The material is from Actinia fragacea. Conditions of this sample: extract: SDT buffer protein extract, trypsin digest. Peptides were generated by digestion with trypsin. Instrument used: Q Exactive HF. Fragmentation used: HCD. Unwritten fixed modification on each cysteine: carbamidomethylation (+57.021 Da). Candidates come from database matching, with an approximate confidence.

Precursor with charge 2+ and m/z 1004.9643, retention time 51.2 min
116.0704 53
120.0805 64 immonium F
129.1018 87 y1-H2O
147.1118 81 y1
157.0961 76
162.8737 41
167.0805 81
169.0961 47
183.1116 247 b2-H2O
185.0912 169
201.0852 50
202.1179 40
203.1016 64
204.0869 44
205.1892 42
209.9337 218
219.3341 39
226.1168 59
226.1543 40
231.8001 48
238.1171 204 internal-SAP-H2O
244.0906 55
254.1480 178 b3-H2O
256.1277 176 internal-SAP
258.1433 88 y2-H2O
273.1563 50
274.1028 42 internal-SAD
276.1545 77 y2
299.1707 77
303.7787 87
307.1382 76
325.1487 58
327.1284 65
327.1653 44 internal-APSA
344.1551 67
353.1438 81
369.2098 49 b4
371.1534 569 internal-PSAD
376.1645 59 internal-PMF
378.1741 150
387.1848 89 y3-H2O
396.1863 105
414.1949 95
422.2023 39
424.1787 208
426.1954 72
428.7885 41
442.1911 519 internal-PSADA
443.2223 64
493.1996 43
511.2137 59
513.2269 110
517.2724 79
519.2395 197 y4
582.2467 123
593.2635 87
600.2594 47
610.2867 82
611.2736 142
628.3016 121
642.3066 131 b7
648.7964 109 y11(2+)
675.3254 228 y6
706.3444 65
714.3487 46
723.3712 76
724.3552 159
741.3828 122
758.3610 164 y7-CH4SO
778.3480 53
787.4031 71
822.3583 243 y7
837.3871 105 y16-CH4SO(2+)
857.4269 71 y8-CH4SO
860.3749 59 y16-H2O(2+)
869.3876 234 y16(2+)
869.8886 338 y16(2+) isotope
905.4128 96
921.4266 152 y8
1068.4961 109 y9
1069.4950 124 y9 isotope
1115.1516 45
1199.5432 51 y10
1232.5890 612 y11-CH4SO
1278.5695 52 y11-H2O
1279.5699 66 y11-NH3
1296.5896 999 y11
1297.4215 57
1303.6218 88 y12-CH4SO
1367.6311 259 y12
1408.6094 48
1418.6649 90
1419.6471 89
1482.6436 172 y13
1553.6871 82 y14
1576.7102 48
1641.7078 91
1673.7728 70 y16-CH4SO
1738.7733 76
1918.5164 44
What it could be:
* ISAPSADAPMFVM[Oxidation]GVNEEK (prob. 99%)
Mods: oxidation on M13
Elemental formula: C86H137N21O30S2
Mass error: -7.0 ppm
Bond coverage: 14 of 18
Precursor neutral mass: 2007.914 Da
Termini: one end was not made by the enzyme
Order not shown by the fragments: I1-A3, G14-V15, N16-E17